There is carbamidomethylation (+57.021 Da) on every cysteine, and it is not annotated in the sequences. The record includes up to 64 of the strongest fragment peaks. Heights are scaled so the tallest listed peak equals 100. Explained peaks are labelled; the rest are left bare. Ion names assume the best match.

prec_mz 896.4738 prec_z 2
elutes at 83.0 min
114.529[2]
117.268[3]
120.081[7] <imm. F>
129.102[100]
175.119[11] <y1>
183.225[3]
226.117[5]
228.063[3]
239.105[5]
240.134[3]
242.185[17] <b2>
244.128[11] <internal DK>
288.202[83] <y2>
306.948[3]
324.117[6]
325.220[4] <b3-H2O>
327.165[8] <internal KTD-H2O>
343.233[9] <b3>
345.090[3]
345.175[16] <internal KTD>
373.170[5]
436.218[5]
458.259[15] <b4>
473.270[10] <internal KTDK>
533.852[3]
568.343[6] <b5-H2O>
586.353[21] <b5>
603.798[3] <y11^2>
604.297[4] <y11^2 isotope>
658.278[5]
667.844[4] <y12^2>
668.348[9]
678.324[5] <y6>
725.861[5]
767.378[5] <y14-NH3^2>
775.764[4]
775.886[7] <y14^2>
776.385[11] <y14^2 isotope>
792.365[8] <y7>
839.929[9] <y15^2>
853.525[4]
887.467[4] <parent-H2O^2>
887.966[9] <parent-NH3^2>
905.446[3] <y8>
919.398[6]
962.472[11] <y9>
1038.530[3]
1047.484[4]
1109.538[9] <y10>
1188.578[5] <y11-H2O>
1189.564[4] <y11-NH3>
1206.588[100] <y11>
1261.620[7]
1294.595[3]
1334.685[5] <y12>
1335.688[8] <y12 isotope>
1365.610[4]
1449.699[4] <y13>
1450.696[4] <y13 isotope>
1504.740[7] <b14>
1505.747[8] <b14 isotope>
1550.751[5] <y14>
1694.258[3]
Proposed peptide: IKTDKPFGINGSMDLR (99%)
Chemical formula: C78H130N22O24S
Precursor error: -1.0 ppm
Measured neutral mass: 1790.933 Da

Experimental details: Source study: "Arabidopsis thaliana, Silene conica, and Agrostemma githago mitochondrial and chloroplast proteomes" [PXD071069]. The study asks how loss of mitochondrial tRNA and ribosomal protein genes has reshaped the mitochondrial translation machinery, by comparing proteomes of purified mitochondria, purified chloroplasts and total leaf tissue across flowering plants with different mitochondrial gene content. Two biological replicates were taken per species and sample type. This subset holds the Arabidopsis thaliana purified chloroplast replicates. Sample conditions: organism: Arabidopsis thaliana; strain: Col-0; material: purified chloroplasts from rosette leaves; time: about 9 weeks after sowing; medium: potting mix, short day (10 h light); extract: PreOmics iST lysis, S-trap tryptic digest. enzyme=trypsin. Setup: Q Exactive HF, HCD.